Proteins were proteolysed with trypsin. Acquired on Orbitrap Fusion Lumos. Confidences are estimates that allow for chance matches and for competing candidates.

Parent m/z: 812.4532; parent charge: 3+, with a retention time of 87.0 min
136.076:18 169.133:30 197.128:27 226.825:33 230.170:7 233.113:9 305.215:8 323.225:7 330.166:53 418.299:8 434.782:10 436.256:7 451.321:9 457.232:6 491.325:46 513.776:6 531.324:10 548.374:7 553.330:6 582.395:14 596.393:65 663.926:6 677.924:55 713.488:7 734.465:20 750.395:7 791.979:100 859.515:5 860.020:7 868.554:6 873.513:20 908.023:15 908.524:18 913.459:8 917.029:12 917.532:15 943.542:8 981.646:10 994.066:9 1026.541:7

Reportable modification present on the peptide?
Yes, this peptide has a TMTpro tag on the N-terminus and a TMTpro tag on K2.

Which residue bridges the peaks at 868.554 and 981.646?
Taking the difference yields 113.092, in agreement with leucine or isoleucine (L/I), residue mass 113.084.

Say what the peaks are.
  233.113 y2+ +VD
  330.166 y3+ +P
  436.256 b1+ +(+304.21)-M
  868.554 b2+ +K(+304.21)
  434.782 b2++
  981.646 b3+ +L
  491.325 b3++
  596.393 b5++ +PI
  677.924 b6++ +Y
  734.465 b7++ +L
  791.979 b8++ +D
  873.513 b9++ +Y
  917.029 b10++ +S
  908.023 b10-H2O++
  943.542 b11-H2O++
  994.066 b12-H2O++
  169.133 internal PV-CO
  197.128 internal PV
  136.076 immonium Y
  305.215 cleaved tag
  908.524 b10-H2O++ 13C
  917.532 b10++ 13C

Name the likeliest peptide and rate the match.
#1 (+304.21)-MK(+304.21)LPIYLDYSATTPVD [0.99]

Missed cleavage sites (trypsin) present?
1 missed: after K2.

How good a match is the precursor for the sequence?
The computed m/z is 812.4511; the error is therefore +2.6 ppm.

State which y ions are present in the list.
y2 and y3.

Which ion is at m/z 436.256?
The signal at m/z 436.256 is annotated b1+: the first residue (M), charge 1+.